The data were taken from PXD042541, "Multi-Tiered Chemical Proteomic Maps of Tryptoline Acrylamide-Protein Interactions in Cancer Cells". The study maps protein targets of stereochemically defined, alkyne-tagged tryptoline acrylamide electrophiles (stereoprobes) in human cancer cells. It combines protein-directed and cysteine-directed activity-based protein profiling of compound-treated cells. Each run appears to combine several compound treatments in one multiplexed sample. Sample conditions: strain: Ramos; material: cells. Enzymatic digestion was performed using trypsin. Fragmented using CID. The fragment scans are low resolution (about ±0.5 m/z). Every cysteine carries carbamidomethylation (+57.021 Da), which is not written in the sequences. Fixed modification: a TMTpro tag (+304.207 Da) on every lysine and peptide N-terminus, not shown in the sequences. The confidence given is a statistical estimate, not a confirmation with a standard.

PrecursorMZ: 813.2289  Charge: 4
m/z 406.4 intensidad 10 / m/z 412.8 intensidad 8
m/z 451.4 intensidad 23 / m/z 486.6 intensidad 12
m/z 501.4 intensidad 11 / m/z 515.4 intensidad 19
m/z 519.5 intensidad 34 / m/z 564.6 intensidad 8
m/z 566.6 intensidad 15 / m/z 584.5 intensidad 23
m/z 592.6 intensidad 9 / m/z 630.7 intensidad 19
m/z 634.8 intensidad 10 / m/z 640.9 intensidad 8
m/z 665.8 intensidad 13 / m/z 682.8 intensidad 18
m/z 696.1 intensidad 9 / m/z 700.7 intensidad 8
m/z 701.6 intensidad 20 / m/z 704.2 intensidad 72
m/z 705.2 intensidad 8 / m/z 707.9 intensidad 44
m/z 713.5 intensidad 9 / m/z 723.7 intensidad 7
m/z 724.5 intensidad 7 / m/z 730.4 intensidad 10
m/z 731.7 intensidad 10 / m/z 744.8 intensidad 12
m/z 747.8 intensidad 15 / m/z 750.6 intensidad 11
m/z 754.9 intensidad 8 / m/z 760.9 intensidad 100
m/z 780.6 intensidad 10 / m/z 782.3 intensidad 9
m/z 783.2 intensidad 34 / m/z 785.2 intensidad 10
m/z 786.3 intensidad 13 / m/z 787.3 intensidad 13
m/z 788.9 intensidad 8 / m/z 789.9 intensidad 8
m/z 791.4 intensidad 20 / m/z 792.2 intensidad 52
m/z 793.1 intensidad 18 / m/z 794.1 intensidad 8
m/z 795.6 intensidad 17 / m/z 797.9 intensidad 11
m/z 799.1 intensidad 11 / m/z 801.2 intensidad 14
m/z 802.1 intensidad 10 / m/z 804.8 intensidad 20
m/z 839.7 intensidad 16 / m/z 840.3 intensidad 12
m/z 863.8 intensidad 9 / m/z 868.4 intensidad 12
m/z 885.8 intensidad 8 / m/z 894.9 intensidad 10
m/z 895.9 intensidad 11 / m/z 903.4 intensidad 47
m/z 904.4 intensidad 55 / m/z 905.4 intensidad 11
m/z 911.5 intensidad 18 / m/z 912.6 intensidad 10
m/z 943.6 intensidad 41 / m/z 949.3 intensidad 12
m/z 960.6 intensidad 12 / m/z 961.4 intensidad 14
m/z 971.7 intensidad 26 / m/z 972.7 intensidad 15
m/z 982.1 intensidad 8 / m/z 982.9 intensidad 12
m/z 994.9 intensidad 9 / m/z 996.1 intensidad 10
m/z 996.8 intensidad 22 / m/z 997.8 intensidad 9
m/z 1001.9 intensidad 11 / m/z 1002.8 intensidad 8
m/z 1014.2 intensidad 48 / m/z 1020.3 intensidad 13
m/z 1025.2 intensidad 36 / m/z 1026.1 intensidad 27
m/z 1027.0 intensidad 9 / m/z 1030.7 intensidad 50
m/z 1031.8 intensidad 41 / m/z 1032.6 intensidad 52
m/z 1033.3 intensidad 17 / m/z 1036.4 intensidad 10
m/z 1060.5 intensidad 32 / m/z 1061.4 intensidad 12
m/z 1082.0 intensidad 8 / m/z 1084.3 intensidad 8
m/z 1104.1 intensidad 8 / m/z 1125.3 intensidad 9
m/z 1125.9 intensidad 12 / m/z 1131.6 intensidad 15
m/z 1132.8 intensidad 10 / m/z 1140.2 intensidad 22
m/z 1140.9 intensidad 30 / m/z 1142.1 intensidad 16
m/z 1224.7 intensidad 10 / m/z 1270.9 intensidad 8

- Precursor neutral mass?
  Subtract 1.00728 from the m/z and multiply the result by 4: 3248.886 Da.

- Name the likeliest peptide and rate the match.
  TLPQQESLEIELAEEKPVKR
Estimated probability: 0.99

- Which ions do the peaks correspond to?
  406.4	b1
519.5	b2
640.9	y11^3
783.2	y8^2
904.4	y10^2
943.6	b14^2
960.6	y11^2
1025.2	y12^2
1125.3	y14^2

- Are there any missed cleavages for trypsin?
  1 missed, following K19.